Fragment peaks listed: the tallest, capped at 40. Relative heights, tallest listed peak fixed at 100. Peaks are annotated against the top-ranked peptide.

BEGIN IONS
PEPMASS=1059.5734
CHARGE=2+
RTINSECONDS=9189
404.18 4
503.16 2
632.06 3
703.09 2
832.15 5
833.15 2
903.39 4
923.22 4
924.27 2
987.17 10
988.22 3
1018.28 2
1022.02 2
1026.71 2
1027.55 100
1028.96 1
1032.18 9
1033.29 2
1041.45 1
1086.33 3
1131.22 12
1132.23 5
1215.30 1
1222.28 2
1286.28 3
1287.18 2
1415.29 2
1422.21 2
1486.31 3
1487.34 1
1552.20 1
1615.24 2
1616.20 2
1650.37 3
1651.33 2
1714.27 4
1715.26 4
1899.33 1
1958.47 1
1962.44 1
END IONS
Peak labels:
987.17	y9
1086.33	y10 +V
1286.28	y12 +AE
1486.31	y14 +AE
404.18	b1 +[+304.2071]-V
503.16	b2 +V
632.06	b3 +E
703.09	b4 +A
832.15	b5 +E
903.39	b6 +A
1032.18	b7 +E
1131.22	b8 +V
833.15	b5+i
988.22	y9+i
1033.29	b7+i
1132.23	b8+i
1287.18	y12+i
1487.34	y14+i
Leading candidate: [+304.2071]-VVEAEAEVPLAM[+15.9949]AEALR [0.99]
Calculated mass: 2117.1363 Da | Precursor mass error: -1.9 ppm | Matched intensity: 34% | Bond coverage: 8 of 16 | Neutral mass: 2117.132 Da | Residues whose order the peaks leave open: P9-R17

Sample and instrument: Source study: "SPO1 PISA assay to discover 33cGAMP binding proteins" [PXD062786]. In terms of species, the sample is from Bacillus phage SPO1. Infected lysate plus ligand (200 µM) heated 48–58 °C; soluble fraction reduced, alkylated, precipitated, trypsin/LysC digested, TMTpro 16-plex labelled, pooled, high-pH fractionated (6); Orbitrap Eclipse with FAIMS, 180-min nanoLC, SPS-MS3 quantification. The protease used was trypsin. Mass spectrometer: Orbitrap Eclipse. Fragmentation method: CID. Fragment masses are of low resolution, good to about 0.5 m/z.